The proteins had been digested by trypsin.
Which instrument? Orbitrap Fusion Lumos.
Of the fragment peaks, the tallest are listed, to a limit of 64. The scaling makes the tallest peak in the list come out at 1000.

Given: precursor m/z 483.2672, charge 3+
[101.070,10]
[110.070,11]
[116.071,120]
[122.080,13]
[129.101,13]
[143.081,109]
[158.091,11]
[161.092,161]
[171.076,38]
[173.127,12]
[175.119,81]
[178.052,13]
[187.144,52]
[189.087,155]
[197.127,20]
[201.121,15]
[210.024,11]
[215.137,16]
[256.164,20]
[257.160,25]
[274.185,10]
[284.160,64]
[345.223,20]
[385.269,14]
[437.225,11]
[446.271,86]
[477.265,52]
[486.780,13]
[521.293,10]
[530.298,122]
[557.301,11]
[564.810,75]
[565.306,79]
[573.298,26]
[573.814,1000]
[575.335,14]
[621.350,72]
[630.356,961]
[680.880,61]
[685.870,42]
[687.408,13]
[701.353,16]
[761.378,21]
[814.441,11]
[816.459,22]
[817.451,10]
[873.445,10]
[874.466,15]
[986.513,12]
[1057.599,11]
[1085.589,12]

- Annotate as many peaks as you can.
  573.814 → y10(2+)
630.356 → y11(2+)
161.092 → a2
189.087 → b2
530.298 → y9(2+)
446.271 → y4
175.119 → y1
565.306 → y10-NH3(2+)
564.810 → y10-H2O(2+)
621.350 → y11-H2O(2+)
284.160 → b3-H2O
680.880 → y12(2+)
477.265 → precursor-H2O(3+)
187.144 → int(TI-CO)
171.076 → b2-H2O
257.160 → y2-NH3
816.459 → y7
761.378 → b7
197.127 → int(TI-H2O)
345.223 → y3
215.137 → int(TI)
874.466 → b8
201.121 → int(IS)
486.780 → y8(2+)
687.408 → y6
173.127 → int(IS-CO)
557.301 → y5-NH3
158.091 → y1-NH3
274.185 → y2
521.293 → y9-H2O(2+)
101.070 → immonium Q

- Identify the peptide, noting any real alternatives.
  STISSREIQTAVR
Posterior probability: 0.99
Other possibilities: none